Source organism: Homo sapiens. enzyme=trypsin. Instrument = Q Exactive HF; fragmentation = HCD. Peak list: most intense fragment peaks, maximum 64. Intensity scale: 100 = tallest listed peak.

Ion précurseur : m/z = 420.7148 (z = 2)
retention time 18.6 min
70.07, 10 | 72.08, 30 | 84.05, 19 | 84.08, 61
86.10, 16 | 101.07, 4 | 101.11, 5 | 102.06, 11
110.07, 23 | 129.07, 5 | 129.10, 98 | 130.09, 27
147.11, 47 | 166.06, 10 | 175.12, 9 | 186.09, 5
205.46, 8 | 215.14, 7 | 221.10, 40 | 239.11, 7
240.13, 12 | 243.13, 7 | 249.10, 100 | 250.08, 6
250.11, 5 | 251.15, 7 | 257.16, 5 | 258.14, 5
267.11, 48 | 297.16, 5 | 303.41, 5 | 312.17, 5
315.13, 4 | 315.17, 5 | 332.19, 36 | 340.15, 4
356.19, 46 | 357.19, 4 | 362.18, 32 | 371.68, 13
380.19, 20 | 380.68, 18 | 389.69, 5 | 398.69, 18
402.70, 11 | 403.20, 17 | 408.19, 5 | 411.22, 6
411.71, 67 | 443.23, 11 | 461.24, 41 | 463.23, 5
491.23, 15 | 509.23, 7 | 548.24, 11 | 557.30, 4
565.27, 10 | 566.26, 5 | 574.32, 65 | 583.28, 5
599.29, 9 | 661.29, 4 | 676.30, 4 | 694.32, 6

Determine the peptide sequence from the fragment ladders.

Precursor m/z 420.7148 at 2+ works out to 839.415 Da neutral mass.

y series from the C-terminal end, starting value H2O + H+ (19.018):
y1 147.11: +128.09 = K
y3 332.19: +185.08 = a mass that would fit A + N, or G + Q
y4 461.24: +129.05 = E
y5 574.32: +113.08 = L/I
Gap from the last y ion to MH+: 266.10 = a mass that would fit E + H

The b-ion series, read from the N-terminus, with a start of 1.007 (one proton):
b2 267.11: +266.10 = a mass that would fit E + H
b3 380.19: +113.08 = L/I
b4 509.23: +129.04 = E
b5 566.26: +57.03 = G
b6 694.32: +128.06 = Q
Beyond the last b ion, up to the whole peptide (MH+, less water): 128.09 = K

These singly charged ions give only part of the sequence: {266.10}LEGQK. Each L may be isoleucine.

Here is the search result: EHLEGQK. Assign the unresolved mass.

266.10 Da is EH, whose residues add up to 266.102.
Peptide mass: 839.414 Da (calculated).

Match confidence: very strong
Explained peaks:
mz,ion
84.05,immonium E-18
84.08,immonium K-17
86.10,immonium L/I
101.07,immonium Q
101.11,immonium K
102.06,a1
110.07,immonium H
129.10,y1-18
130.09,y1-17
147.11,y1
186.09,GQ internal
215.14,LE-28 internal
239.11,a2
243.13,LE internal
249.10,b2-18
251.15,HL internal
257.16,y2-18
258.14,y2-17
267.11,b2
315.13,EGQ internal
315.17,y3-17
332.19,y3
356.19,y6^2
362.18,b3-18
380.19,b3
411.71,precursor-18^2
443.23,y4-18
461.24,y4
491.23,b4-18
509.23,b4
548.24,b5-18
557.30,y5-17
566.26,b5
574.32,y5
676.30,b6-18
694.32,b6